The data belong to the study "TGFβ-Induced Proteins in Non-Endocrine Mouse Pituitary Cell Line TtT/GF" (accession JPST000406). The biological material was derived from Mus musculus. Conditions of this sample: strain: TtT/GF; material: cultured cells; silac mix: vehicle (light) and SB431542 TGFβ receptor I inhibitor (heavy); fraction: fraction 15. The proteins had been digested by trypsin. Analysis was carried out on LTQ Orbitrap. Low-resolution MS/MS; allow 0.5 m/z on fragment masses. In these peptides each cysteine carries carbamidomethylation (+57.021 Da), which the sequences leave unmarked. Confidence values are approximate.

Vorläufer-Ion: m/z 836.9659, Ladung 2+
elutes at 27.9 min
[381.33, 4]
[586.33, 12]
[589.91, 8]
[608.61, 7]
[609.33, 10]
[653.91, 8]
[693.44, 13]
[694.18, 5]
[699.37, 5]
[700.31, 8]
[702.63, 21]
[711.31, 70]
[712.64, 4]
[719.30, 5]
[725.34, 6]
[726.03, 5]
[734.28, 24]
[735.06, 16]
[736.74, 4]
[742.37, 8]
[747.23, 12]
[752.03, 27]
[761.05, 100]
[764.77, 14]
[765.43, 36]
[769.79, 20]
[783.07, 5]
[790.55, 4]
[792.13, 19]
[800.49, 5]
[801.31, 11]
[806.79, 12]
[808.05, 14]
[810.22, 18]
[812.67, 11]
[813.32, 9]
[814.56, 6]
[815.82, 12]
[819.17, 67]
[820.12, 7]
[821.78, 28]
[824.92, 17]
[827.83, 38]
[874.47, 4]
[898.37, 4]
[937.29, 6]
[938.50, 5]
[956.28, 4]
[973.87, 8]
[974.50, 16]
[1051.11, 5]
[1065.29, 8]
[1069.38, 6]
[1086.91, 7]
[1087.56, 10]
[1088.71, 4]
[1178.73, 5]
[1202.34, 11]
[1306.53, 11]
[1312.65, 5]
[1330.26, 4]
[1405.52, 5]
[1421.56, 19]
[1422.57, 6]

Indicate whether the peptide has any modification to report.
Yes, the peptide carries a heavy SILAC label on K1 and a heavy SILAC label on K14.

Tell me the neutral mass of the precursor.
By the relation M = (m/z − 1.00728) × 2, M is 1671.917 Da.

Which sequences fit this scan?
#1 K(+6)AHQDIHTQLQDVK(+6), confident

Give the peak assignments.
586.33 is b5 | 589.91 is b10²⁺ | 699.37 is b6 | 711.31 is b12²⁺ | 719.30 is y6-NH3 | 734.28 is y12²⁺ | 761.05 is b13²⁺ or y13-H2O²⁺ | 769.79 is y13²⁺ | 827.83 is p-H2O²⁺ | 937.29 is b8 | 956.28 is y8-H2O | 974.50 is y8 | 1065.29 is b9 | 1069.38 is y9-H2O | 1087.56 is y9 | 1088.71 is y9 iso1 | 1202.34 is y10 | 1306.53 is b11 | 1312.65 is y11-H2O | 1421.56 is b12 | 1422.57 is b12 iso1

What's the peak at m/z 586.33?
The peak at m/z 586.33 is b5: the first 5 residues (KAHQD), charge 1+.